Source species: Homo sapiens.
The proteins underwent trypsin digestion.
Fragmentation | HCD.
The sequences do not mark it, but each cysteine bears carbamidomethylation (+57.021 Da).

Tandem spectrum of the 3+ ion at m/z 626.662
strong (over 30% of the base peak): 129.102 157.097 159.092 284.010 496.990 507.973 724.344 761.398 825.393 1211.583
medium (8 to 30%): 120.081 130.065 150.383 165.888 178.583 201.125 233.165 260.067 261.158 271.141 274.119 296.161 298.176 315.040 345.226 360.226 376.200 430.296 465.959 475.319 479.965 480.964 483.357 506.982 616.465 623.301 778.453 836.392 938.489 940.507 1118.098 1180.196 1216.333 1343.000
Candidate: GVNPSLVSWLTTMM(ox)GLR (60%); else GVNPSLVSWLTTM(ox)MGLR (40%)
Protein: Large proline-rich protein BAG6 (BAG6, P46379)
Protein positions: 905-921
Taxon: Homo sapiens
Measured neutral mass: 1876.964 Da
Explained peaks, assuming the first: 129.102 -> a2, 157.097 -> b2, 159.092 -> Imm-W, 271.141 -> b3, 298.176 -> int PSL, 345.226 -> y3, 623.301 -> y5, 724.344 -> y6, 761.398 -> y7-64, 825.393 -> y7, 938.489 -> y8, 940.507 -> b9, 1211.583 -> y10